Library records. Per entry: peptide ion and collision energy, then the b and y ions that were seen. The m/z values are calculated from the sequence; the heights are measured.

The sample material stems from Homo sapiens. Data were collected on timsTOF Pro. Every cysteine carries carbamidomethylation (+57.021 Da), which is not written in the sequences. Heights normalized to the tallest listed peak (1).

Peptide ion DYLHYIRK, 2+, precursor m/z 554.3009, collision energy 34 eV
* 279.0975 (0.90) "b2"
* 416.2980 (0.45) "y3"
* 529.2405 (0.55) "b4"
* 579.3613 (0.89) "y4"
* 692.3038 (0.43) "b5"
* 716.4202 (1.00) "y5"
* 829.5043 (0.73) "y6"

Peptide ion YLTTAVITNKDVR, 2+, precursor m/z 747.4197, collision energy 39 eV
* 274.1874 (1.00) "y2"
* 277.1547 (0.81) "b2"
* 378.2024 (0.46) "b3"
* 479.2500 (0.57) "b4"
* 550.2872 (0.73) "b5"
* 631.3522 (0.68) "y5"
* 732.3999 (0.43) "y6"
* 845.4839 (0.86) "y7"
* 944.5524 (0.31) "y8"
* 977.5302 (0.36) "b9"
* 1015.5895 (0.33) "y9"
* 1116.6372 (0.26) "y10"
* 1217.6848 (0.35) "y11"
* 1220.6521 (0.19) "b11"

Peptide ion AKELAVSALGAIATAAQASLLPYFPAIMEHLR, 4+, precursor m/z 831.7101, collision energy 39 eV
* 425.2619 (0.37) "y3"
* 483.7631 (0.49) "y8++"
* 506.2953 (0.45) "b11++"
* 513.3031 (0.40) "b5"
* 554.3045 (0.54) "y4"
* 557.2973 (0.20) "y9++"
* 598.3559 (0.18) "b13++"
* 612.3715 (0.47) "b6"
* 638.8290 (0.30) "y10++"
* 648.8797 (0.27) "b14++"
* 685.3450 (0.36) "y5"
* 687.3553 (0.43) "y11++"
* 699.4036 (0.56) "b7"
* 719.9169 (0.36) "b16++"
* 770.4407 (0.45) "b8"
* 783.9461 (0.31) "b17++"
* 798.4291 (0.32) "y6"
* 819.4647 (0.18) "b18++"
* 843.9554 (0.53) "y14++"
* 869.4662 (0.20) "y7"
* 879.4740 (0.38) "y15++"
* 883.5247 (0.22) "b9"
* 940.5462 (0.24) "b10"
* 943.5033 (0.46) "y16++"
* 966.5189 (1.00) "y8"
* 1011.5833 (0.63) "b11"
* 1014.5404 (0.14) "y18++"
* 1065.0642 (0.32) "y19++"
* 1113.5874 (0.05) "y9"
* 1124.6674 (0.54) "b12"
* 1157.1249 (0.46) "y21++"
* 1221.1542 (0.41) "y23++"
* 1276.6506 (0.07) "y10"
* 1367.7893 (0.29) "b15"
* 1373.7035 (0.19) "y11"
* 1486.7875 (0.39) "y12"

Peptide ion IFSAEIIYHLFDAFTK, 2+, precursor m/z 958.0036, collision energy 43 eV
* 261.1598 (0.50) "b2"
* 348.1918 (0.53) "b3"
* 395.2289 (0.36) "y3"
* 419.2289 (0.42) "b4"
* 466.2660 (0.70) "y4"
* 548.2715 (1.00) "b5"
* 581.2930 (0.28) "y5"
* 661.3555 (0.77) "b6"
* 728.3614 (0.60) "y6"
* 774.4396 (0.41) "b7"
* 841.4454 (0.36) "y7"
* 937.5029 (0.25) "b8"
* 978.5043 (0.29) "y8"
* 1074.5619 (0.25) "b9"
* 1141.5676 (0.31) "y9"
* 1187.6459 (0.21) "b10"
* 1254.6517 (0.28) "y10"
* 1334.7144 (0.29) "b11"
* 1367.7358 (0.33) "y11"
* 1567.8156 (0.28) "y13"

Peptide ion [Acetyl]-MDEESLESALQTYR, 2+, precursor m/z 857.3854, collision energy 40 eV
* 338.1823 (0.44) "y2"
* 418.1279 (1.00) "b3"
* 439.2299 (0.48) "y3"
* 547.1705 (0.56) "b4"
* 567.2885 (0.38) "y4"
* 634.2025 (0.16) "b5"
* 680.3726 (0.47) "y5"
* 747.2866 (0.35) "b6"
* 751.4097 (0.41) "y6"
* 838.4418 (0.79) "y7"
* 876.3292 (0.34) "b7"
* 967.4843 (0.75) "y8"
* 1080.5684 (0.35) "y9"
* 1167.6005 (0.36) "y10"
* 1296.6431 (0.40) "y11"

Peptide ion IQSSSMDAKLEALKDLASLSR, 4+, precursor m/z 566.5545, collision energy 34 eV
* 242.1499 (0.83) "b2"
* 445.2587 (0.70) "y8++"
* 462.2671 (0.55) "y4"
* 533.3042 (0.32) "y5"
* 646.3882 (1.00) "y6"
* 757.9487 (0.58) "y14++"
* 761.4152 (0.33) "y7"
* 880.9824 (0.84) "y16++"
* 889.5101 (0.57) "y8"
* 924.4984 (0.53) "y17++"
* 1002.5942 (0.67) "y9"
* 1073.6313 (0.34) "y10"
* 1202.6740 (0.43) "y11"